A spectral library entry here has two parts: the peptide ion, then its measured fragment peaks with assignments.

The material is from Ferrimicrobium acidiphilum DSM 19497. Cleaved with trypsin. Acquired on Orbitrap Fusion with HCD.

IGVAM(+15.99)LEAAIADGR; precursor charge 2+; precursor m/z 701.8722
138.054 52
171.112 107 b2
173.388 92
202.052 56
219.079 96 int AM(+15.99)
228.134 66 int GVA
232.140 350 y2
270.181 174 b3
313.223 63 a4
318.147 53 int VAM(+15.99)
332.163 61 int AM(+15.99)L
341.217 86 b4
347.167 84 y3
375.169 87 int GVAM(+15.99)
418.204 246 y4
424.255 137 b5-CH4SO
460.258 102 a5
461.207 56 int AM(+15.99)LE
488.253 150 b5
531.289 229 y5
531.767 66 y10++
535.285 69 y11-CH4SO++
537.340 84 b6-CH4SO
567.285 71 y11++
573.342 57 a6
601.341 54 b6
602.326 335 y6
669.874 215 prec-CH4SO++
673.363 648 y7
692.870 71 prec-H2O++
759.376 51
784.400 60 y8-H2O
802.406 999 y8
872.455 73 b9
915.491 940 y9
998.529 306 y10-CH4SO
1062.526 448 y10
1069.566 246 y11-CH4SO
1133.563 417 y11
1289.649 81 y13
Certainty: 0.99